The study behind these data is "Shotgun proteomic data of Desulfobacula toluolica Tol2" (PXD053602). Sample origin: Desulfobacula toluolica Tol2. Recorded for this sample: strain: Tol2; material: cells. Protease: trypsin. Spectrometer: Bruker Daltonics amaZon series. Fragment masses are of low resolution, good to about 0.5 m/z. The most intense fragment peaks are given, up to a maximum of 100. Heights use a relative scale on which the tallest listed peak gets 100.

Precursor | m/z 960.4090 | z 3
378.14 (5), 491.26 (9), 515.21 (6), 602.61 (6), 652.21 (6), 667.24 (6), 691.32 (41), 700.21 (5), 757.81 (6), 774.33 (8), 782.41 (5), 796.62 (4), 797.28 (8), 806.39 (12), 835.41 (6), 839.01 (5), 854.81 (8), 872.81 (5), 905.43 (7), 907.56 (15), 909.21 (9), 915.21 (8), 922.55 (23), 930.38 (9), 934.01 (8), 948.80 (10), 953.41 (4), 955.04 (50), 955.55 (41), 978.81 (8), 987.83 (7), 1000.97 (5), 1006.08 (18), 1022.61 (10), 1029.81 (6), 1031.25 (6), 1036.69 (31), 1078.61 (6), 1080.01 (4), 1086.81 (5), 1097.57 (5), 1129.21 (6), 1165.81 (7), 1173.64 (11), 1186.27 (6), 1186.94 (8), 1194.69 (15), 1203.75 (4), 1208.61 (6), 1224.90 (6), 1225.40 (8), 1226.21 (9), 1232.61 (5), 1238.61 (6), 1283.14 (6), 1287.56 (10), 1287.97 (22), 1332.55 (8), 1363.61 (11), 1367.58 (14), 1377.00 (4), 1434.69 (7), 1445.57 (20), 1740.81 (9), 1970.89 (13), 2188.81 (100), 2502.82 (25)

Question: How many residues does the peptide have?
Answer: Number of residues: 23.

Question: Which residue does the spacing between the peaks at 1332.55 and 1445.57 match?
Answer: The match is leucine or isoleucine (L/I): gap 113.02, residue mass 113.08.

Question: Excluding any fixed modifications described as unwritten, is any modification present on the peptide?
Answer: Yep: carbamidomethylation on C2 and carbamidomethylation on C22.

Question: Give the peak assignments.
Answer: 2188.81 = b17; 691.32 = y6; 1036.69 = y9; 922.55 = b14++; 1445.57 = b11; 1194.69 = b19++; 1367.58 = b22++; 1970.89 = y16; 806.39 = y7; 1173.64 = y10; 1287.56 = y11; 909.21 = b7; 491.26 = y4; 797.28 = b12++ or b19+++; 978.81 = b15-H2O++; 774.33 = y13++; 1332.55 = b10; 905.43 = y8; 987.83 = b15++; 1434.69 = y12; 667.24 = b10++; 1078.61 = y18++; 378.14 = y3; 839.01 = y14++

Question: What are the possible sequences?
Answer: RC(cam)DEYGQYMELFNHMVDSILAC(cam)K, probability 0.99

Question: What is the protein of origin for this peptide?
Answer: 6-oxocyclohex-1-ene-1-carbonyl-CoA hydratase (oah, K0NCL4), residues 114 to 136.

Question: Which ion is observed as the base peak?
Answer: m/z 2188.81 is labelled b17, which refers to the first 17 residues (RCDEYGQYMELFNHMVD), charge 1+.

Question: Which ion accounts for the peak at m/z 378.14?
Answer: m/z 378.14 is y3: the last 3 residues (ACK), charge 1+.

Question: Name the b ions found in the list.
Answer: b7, b10, b11, b14, b15, b17, b19 and b22.